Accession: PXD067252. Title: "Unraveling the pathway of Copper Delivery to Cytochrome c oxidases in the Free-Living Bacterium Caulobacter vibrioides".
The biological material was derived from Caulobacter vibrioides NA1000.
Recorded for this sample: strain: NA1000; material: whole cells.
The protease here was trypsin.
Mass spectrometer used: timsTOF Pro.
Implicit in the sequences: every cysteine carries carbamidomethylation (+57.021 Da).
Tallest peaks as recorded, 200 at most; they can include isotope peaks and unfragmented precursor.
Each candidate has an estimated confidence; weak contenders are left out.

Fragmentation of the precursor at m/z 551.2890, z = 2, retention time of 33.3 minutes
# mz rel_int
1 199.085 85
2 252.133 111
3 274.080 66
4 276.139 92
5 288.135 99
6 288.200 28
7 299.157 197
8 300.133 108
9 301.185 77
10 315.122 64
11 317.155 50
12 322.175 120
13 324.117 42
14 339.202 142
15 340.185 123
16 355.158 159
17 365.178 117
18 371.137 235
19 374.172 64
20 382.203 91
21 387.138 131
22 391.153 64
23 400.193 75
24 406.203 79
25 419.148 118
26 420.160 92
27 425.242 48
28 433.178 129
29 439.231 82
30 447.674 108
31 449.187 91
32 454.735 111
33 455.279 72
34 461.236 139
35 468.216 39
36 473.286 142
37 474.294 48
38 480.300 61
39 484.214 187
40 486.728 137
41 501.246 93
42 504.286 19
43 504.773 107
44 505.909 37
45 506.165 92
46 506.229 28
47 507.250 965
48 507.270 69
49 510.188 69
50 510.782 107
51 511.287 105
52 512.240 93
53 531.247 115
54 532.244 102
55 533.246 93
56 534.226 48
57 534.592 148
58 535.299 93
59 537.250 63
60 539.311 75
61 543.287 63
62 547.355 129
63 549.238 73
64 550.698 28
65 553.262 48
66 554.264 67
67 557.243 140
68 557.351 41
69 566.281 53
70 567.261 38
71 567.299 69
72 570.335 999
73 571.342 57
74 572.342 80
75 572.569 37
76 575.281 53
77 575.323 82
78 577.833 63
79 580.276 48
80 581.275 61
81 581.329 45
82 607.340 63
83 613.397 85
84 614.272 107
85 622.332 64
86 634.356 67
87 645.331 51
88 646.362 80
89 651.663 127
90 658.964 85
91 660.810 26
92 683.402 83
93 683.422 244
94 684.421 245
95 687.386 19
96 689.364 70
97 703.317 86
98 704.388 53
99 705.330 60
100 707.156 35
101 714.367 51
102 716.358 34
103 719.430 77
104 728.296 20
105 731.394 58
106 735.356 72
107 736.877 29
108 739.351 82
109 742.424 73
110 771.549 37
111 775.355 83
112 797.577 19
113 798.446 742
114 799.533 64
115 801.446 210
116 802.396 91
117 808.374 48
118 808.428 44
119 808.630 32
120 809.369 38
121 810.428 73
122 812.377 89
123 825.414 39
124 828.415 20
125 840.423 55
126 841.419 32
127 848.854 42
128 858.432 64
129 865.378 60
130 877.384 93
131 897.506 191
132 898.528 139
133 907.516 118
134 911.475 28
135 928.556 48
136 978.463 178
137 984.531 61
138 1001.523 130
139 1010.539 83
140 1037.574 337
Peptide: GM[Oxidation]VDLPQLGR (confidence 99%)
Elemental formula: C46H80N14O15S
Monoisotopic mass: 1100.5648 Da
Precursor mass error: -1.3 ppm
Cleavages seen: 5 of 9
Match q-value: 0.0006
Taxon: Caulobacter vibrioides
Order not fixed by the main ion series: G1-M2, Q7-R10
Peaks accounted for: 276.139 = a3; 339.202 = int(LPQ); 425.242 = int(VDLP); 473.286 = y4; 474.294 = y4 13C; 532.244 = b5; 570.335 = y5; 571.342 = y5 13C; 683.422 = y6; 739.351 = b7-H2O; 798.446 = y7; 897.506 = y8